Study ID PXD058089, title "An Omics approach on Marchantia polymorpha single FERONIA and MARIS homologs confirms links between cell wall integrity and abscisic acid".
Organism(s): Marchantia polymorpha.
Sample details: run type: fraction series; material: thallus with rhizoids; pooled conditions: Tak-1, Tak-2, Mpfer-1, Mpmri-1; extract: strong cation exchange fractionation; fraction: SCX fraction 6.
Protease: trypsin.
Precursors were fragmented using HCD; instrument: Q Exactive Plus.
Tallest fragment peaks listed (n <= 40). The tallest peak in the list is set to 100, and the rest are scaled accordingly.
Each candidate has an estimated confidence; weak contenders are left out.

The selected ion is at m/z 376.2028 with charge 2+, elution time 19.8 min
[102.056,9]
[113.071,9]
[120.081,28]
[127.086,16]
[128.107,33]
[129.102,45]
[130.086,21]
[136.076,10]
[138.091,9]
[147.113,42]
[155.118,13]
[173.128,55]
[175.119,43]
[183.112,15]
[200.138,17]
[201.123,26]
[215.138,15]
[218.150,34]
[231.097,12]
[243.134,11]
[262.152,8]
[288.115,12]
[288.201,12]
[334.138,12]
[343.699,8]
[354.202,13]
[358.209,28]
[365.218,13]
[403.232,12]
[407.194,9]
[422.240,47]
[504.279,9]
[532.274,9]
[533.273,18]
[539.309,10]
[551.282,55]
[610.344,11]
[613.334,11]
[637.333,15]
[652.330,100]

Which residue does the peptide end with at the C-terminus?
It is lysine (K).

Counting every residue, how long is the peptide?
A total of 7 residues.

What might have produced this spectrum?
VTEGFAK [near certain, 99%]

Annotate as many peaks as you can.
147.113 = y1, 218.150 = y2, 365.218 = y3, 422.240 = y4, 551.282 = y5, 652.330 = y6, 201.123 = b2, 129.102 = y1-H2O, 130.086 = y1-NH3, 200.138 = y2-H2O, 533.273 = y5-H2O, 183.112 = b2-H2O, 173.128 = a2, 231.097 = int. TE, 334.138 = int. EGF, 102.056 = immonium E, 120.081 = immonium F

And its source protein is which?
glutathione synthase (AXG93_399s1130, A0A176WJ53), residues 399 to 405 (not unique: other genes encoding it, 1).

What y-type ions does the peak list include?
y1, y2, y3, y4, y5 and y6.

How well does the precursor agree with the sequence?
Calc. m/z 376.2029, error -0.2 ppm.